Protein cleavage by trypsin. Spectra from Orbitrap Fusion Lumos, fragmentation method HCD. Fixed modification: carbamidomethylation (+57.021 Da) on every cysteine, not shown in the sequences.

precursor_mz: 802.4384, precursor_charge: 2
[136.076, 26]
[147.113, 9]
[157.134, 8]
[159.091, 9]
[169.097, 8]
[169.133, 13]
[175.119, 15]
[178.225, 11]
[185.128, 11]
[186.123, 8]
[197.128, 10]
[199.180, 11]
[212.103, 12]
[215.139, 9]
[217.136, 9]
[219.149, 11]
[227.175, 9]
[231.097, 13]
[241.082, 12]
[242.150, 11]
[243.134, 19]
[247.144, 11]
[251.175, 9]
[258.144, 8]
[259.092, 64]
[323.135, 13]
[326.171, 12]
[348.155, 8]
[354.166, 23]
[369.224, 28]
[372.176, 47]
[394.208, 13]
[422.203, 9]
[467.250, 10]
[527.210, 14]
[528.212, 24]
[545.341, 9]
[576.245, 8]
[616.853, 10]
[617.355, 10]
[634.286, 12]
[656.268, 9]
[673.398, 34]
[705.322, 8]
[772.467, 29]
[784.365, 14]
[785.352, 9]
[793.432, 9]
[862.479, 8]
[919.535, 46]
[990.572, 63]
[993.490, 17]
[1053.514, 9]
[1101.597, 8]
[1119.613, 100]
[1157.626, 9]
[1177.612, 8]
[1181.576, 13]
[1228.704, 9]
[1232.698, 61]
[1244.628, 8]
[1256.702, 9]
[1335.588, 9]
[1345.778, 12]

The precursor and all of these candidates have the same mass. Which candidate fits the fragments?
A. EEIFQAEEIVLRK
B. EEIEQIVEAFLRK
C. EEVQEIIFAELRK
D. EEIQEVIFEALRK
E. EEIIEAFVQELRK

E, peptide EEIIEAFVQELRK. The number of matched b and y ions is 7 for A, 7 for B, 5 for C, 7 for D and 12 for E.

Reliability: near certain, 99%
Fragment matches: y1 at 147.113, y4 at 545.341, y5 at 673.398, y6 at 772.467, y7 at 919.535, y8 at 990.572, y9 at 1119.613, y10 at 1232.698, y10++ at 616.853, y11 at 1345.778, b2 at 259.092, b3 at 372.176, y9-H2O at 1101.597, b2-H2O at 241.082, b3-H2O at 354.166, b4-H2O at 467.250, a2 at 231.097, prec-H2O++ at 793.432, int II-CO at 199.180, int EI-CO at 215.139, int FV-CO at 219.149, int II at 227.175, int EI at 243.134, int FV at 247.144, int EAF at 348.155, y10++ 13C at 617.355